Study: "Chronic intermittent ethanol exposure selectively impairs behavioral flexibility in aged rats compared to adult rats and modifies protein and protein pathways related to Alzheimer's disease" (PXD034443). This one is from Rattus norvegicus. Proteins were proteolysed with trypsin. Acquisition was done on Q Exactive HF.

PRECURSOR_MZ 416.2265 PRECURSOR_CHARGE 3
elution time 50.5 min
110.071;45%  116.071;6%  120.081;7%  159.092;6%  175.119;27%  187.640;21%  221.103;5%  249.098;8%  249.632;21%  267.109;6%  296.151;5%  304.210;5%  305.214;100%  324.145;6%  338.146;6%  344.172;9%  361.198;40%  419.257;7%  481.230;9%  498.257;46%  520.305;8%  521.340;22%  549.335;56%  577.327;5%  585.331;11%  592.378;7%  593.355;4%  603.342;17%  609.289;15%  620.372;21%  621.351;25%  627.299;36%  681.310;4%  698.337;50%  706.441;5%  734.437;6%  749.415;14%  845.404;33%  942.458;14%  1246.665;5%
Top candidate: [+304.2071]-PFAEHWR
Chance of being right: 0.99
Competing matches: -
Modifications: a TMTpro tag on the N-terminus
Molecular formula: C53[13C]7H84N14[15N]2O13
Theoretical neutral mass: 1245.6579 Da
Matched intensity: 81%
Cleavages seen: 6 of 6
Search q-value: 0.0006
Organism: Rattus norvegicus
Observed mass: 1245.658 Da
What each peak is:
m/z 175.119: y1
m/z 361.198: y2
m/z 498.257: y3
m/z 249.632: y3(2+)
m/z 627.299: y4
m/z 698.337: y5
m/z 845.404: y6
m/z 549.335: b2
m/z 620.372: b3
m/z 749.415: b4
m/z 344.172: y2-17
m/z 481.230: y3-17
m/z 609.289: y4-18
m/z 681.310: y5-17
m/z 521.340: a2
m/z 592.378: a3
m/z 1246.665: parent
m/z 249.098: int EH-18
m/z 267.109: int EH
m/z 296.151: int HW-28
m/z 324.145: int HW
m/z 338.146: int AEH
m/z 110.071: imm H
m/z 120.081: imm F
m/z 159.092: imm W
m/z 305.214: whole tag